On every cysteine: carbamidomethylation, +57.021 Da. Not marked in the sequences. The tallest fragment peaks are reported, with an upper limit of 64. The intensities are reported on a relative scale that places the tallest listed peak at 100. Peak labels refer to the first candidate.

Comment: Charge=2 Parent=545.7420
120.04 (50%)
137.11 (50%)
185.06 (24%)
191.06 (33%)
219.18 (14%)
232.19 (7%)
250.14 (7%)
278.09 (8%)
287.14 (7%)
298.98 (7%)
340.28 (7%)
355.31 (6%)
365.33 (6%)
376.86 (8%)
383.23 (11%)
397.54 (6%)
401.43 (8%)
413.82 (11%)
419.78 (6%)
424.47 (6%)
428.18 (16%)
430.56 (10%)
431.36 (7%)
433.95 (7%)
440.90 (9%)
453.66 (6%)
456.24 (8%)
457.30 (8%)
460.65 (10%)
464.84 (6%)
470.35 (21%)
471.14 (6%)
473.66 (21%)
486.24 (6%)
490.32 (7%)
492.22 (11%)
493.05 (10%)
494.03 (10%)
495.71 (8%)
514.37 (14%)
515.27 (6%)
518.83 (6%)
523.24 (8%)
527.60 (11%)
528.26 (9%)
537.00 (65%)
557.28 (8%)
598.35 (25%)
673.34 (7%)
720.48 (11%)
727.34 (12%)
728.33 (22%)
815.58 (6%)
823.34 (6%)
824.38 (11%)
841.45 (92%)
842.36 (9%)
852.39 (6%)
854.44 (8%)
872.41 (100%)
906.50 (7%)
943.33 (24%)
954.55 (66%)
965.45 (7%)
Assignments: y1+ +R(+10.01) = 185.06, y2+ +N = 298.98, y3+ +E = 428.18, y4+ +E = 557.28, y6+ +GN = 728.33, y8+ +GS = 872.41, y9+ +A = 943.33, b2+ +FA = 219.18, b9+ = 906.50, y8-H2O+ = 854.44, a2+ = 191.06, prec-H2O++ = 537.00
Best hit: FAGSGNEENR(+10.01) (99%)
Mods: a heavy SILAC label on R10
Mass error: -1.9 ppm
Backbone bonds with an ion: 7 of 9
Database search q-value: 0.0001
Species: Homo sapiens
Measured neutral mass: 1089.469 Da

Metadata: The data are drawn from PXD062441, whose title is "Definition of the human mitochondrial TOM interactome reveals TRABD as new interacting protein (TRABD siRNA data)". Sample origin: Homo sapiens. Experimental condition: strain: HEK293 Flp-In T-REx; material: whole cell lysate; medium: SILAC DMEM high glucose with 10% dialyzed FBS; time: 72 h after siRNA transfection; silac mix: TRABD siRNA versus non-targeting siRNA. Proteolytic enzyme: trypsin. Fragment spectra were generated by HCD and measured on Orbitrap Ascend. Fragment m/z values are accurate only to about 0.5.